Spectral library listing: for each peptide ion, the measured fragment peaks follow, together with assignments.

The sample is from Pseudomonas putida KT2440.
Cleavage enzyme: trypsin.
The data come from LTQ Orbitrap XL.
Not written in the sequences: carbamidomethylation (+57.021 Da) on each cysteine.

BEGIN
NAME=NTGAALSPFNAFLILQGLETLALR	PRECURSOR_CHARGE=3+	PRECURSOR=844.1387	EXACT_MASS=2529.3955
# peak_mz;RA;ion
872.517;999;y_8
1000.573;585;y_9
1113.661;460;y_10
702.412;240;y_6
1226.738;217;y_11
1044.506;174;b_11
216.098;161;b_2
359.237;151;y_3
815.497;147;y_7
573.369;141;y_5
1191.580;122;b_12
1304.661;114;b_13
983.545;112;y_9-17
522.756;93;
175.118;75;y_1
1339.807;58;y_12
288.200;57;y_2
511.253;57;b_6-17
528.275;32;b_6
344.154;30;b_4
415.189;28;b_5
1173.568;28;b_12-18
1305.648;27;
472.326;26;y_4
1287.626;26;b_13-17
END
Chance of being right: 99%